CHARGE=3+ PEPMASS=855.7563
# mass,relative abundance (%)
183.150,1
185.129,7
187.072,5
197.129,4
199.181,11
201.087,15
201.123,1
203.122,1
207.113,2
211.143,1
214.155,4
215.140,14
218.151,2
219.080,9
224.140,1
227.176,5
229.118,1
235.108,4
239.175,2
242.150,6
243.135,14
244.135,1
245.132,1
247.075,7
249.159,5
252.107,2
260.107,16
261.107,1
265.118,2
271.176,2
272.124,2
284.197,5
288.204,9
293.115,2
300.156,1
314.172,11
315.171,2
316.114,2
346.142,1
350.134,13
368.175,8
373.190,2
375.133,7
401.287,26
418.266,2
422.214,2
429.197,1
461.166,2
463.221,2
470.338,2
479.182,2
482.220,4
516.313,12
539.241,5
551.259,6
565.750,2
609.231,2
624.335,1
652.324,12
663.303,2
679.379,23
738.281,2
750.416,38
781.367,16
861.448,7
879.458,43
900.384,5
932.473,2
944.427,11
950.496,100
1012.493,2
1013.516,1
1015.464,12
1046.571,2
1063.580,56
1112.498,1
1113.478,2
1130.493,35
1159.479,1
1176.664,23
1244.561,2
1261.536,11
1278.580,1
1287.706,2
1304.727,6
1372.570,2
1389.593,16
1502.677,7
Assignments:
ion	m/z
internal-IA	185.129
internal-AD	187.072
internal-LI-CO	199.181
internal-AE	201.087
internal-DL-CO	201.123
a2	203.122
internal-YA-CO	207.113
internal-QL-CO	214.155
internal-IE-CO	215.140
internal-DM-CO	219.080
internal-LI	227.176
internal-DL	229.118
internal-YA	235.108
internal-QL	242.150
internal-IE	243.135
internal-DM	247.075
internal-HN	252.107
internal-MQ	260.107
internal-EY-CO	265.118
y2-NH3	271.176
internal-AEA	272.124
y2	288.204
internal-EY	293.115
internal-GIE	300.156
internal-IAE	314.172
internal-YAD	350.134
b3	368.175
internal-MQL	373.190
internal-DMQ	375.133
y3	401.287
internal-HNGI	422.214
internal-GIEY	463.221
b4	482.220
y4	516.313
b5	539.241
b10^2+	565.750
b6	652.324
y5	679.379
y6	750.416
b7	781.367
y7-H2O	861.448
y7	879.458
b8	944.427
y8	950.496
b9	1015.464
y9	1063.580
b10-NH3	1113.478
b10	1130.493
y10	1176.664
b11	1261.536
y11-NH3	1287.706
y11	1304.727
b12-NH3	1372.570
b12	1389.593
b13	1502.677
Ranked matches:
- MVHNGIEYADMQLIAEAYDLIR (firm, 99%)
Formula: C113H177N29O35S2 | Monoisotopic mass: 2564.2403 Da | Matched intensity: 90% | Bond coverage: 18 of 21 | Neutral mass: 2564.247 Da

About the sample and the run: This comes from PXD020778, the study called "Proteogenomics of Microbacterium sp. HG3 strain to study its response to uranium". The sample was obtained from Microbacterium sp. Sample conditions: strain: HG3. Digestion of the proteins employed trypsin. Data were collected on Q Exactive HF.